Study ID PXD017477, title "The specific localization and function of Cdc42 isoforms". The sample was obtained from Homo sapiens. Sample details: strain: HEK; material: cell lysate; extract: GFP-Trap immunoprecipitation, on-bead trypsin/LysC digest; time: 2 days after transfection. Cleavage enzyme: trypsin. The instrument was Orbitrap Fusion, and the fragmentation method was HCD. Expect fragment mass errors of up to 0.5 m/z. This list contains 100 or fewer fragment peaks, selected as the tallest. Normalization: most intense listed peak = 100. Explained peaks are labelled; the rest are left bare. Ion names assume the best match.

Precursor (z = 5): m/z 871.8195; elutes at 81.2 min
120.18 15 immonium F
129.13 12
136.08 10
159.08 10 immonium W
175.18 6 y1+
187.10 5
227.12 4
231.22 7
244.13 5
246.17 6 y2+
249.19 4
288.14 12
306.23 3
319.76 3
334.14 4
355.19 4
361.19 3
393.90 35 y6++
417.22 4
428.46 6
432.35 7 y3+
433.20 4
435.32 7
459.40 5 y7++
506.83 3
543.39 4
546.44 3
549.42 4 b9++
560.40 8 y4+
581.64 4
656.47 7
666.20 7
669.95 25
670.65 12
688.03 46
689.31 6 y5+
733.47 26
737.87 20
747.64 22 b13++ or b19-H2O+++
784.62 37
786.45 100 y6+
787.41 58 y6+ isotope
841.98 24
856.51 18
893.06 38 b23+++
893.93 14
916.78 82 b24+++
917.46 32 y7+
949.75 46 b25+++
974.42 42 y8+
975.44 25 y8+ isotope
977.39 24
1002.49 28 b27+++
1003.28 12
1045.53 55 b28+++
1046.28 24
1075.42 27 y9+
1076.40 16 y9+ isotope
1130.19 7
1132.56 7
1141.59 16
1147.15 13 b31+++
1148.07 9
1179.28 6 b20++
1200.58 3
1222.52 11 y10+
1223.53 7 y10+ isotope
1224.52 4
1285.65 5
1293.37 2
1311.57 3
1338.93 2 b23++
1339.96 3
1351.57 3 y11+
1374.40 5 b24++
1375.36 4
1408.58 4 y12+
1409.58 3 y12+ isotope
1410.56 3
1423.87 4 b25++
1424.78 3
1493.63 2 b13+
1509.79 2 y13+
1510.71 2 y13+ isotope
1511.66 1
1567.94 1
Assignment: KEKERPEISPPSDFEHTIHVGFDAVTGEFTGMPEQWAR
Reliability: 99%
Other possibilities: none
Error: -3.3 ppm
Backbone bonds with an ion: 18 of 37
Neutral mass: 4354.061 Da
Stretches of unproven order: K1-S9, P10-D13, F14-V20, G21-D23